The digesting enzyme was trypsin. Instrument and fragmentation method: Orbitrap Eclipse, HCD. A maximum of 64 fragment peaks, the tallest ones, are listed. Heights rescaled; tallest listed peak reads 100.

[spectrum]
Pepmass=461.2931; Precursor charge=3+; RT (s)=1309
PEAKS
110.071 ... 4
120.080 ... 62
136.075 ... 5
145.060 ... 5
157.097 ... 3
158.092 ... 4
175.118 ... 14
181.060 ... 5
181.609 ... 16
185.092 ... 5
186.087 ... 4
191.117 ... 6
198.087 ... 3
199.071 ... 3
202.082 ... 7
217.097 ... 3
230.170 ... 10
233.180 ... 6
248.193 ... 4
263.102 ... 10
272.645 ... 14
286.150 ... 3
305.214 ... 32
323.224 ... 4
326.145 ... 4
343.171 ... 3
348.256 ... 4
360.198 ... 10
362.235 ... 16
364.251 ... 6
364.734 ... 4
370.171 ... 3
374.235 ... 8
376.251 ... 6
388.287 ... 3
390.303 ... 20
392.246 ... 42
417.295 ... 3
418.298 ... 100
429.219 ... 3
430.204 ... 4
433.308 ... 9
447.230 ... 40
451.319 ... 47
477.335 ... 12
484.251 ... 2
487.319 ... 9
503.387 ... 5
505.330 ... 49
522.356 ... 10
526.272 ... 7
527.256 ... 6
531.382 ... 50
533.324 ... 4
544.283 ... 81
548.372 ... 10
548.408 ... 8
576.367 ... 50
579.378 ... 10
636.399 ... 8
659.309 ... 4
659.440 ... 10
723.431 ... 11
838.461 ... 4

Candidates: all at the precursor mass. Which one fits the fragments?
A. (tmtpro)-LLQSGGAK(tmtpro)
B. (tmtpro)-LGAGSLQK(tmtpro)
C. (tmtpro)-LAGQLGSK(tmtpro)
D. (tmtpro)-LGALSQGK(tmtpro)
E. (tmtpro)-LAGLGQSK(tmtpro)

It's A: (tmtpro)-LLQSGGAK(tmtpro). b and y ions matched to peaks: 8 for A, 3 for B, 2 for C, 5 for D and 4 for E.

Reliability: 0.99
Ions assigned:
m/z 186.087: internal GGA
m/z 202.082: internal SGG
m/z 305.214: tag ion
m/z 390.303: a(1)
m/z 418.298: b(1)
m/z 433.308: y(1)-H2O
m/z 451.319: y(1)
m/z 503.387: a(2)
m/z 505.330: y(2)-NH3
m/z 522.356: y(2)
m/z 531.382: b(2)
m/z 579.378: y(3)
m/z 636.399: y(4)
m/z 659.440: b(3)
m/z 723.431: y(5)